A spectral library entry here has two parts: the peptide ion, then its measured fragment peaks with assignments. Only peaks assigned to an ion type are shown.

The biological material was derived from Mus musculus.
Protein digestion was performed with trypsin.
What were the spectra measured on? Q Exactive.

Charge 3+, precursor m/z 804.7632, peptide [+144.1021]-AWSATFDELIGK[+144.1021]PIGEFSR
102.055|13 imm(E); 120.081|100 imm(F); 145.108|76 cleaved tag; 158.092|17 y1-NH3;
159.092|29 imm(W); 175.119|69 y1; 188.150|32 a1; 216.146|56 b1;
364.149|14 internal TFD; 402.225|17 b2; 409.219|30 y3; 471.252|21 b3-H2O;
489.256|20 b3; 542.284|23 b4-H2O; 560.296|22 b4; 567.823|19 y9²⁺;
595.284|24 y5; 624.365|22 y10²⁺; 643.333|28 b5-H2O; 661.343|17 b5;
787.408|13 y7-H2O; 788.402|15 y7-NH3; 923.436|31 b7; 1052.478|22 b8;
1134.640|74 y9; 1247.726|29 y10
Posterior probability: 99%

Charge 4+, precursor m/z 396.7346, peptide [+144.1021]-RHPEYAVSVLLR
110.071|11 imm(H); 136.076|31 imm(Y); 145.108|6 cleaved tag; 158.092|16 y1-NH3;
159.113|19 internal VS-CO; 175.119|62 y1; 187.107|7 internal VS; 199.181|15 internal LL-CO;
227.103|10 internal PE; 227.175|6 internal LL; 235.119|6 internal HP; 268.165|5 b3²⁺;
271.177|18 y2-NH3; 288.203|49 y2; 300.191|6 internal SVL; 301.211|7 b1;
332.686|100 b4²⁺; 390.168|5 internal PEY; 401.287|85 y3; 414.218|88 b5²⁺;
420.258|5 b2-H2O; 438.267|18 b2; 449.736|71 b6²⁺; 499.270|7 b7²⁺;
500.356|17 y4; 533.782|7 b8-H2O²⁺; 587.389|21 y5; 636.371|6 a4;
664.366|24 b4; 799.432|4 a5; 827.426|15 b5; 870.469|16 a6;
898.467|15 b6
Posterior probability: 99%